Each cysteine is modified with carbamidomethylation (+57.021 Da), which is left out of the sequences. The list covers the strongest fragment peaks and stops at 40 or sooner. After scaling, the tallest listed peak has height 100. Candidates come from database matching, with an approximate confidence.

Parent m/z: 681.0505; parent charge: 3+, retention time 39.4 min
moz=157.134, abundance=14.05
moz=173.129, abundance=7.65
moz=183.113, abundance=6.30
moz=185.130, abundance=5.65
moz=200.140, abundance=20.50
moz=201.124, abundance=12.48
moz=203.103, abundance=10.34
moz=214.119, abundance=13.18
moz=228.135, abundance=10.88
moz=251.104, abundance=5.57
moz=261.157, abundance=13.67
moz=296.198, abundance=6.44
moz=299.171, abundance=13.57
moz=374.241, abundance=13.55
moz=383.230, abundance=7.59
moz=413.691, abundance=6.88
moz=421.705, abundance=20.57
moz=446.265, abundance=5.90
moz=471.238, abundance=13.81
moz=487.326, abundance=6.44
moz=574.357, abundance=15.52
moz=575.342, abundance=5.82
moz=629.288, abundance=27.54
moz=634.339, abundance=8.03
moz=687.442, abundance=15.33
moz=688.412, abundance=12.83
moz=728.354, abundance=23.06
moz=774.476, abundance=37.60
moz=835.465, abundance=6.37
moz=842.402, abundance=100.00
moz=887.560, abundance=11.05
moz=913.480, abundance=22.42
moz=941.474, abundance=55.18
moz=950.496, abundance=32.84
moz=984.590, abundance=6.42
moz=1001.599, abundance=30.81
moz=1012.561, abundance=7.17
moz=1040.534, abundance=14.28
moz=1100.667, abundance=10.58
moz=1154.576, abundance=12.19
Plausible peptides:
- LRDEDVNVVNLSISLLNK, probability 99%
PTMs: none
Chemical formula: C88H153N25O30
Mass error: +4.0 ppm
Bonds covered: 12 of 17
Precursor neutral mass: 2040.130 Da
Fragment matches: internal LS-28 173.129, internal LS-18 183.113, internal NL-28 200.140, internal LS 201.124, internal VN 214.119, internal NL 228.135, y2 261.157, y3 374.241, b7(2+) 421.705, b8(2+) 471.238, y4 487.326, y5 574.357, b5 629.288, b11(2+) 634.339, y6 687.442, b6 728.354, y7 774.476, b7 842.402, y8 887.560, a8 913.480, b8 941.474, y9-17 984.590, y9 1001.599, b9 1040.534, y10 1100.667, b10 1154.576

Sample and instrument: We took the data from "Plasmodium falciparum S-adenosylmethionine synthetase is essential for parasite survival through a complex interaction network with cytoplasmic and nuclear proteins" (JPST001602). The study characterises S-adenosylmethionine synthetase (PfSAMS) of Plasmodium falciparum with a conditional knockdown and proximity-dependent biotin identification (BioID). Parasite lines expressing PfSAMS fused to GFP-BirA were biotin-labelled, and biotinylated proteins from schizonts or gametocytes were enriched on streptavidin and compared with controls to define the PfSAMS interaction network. Sample conditions: organism: Plasmodium falciparum; strain: NF54; extract: streptavidin pull-down of biotinylated proteins; method: nanoLC-MS/MS Orbitrap Exploris 480 DDA positive mode. Proteolytic enzyme: trypsin. Fragmentation technique: HCD.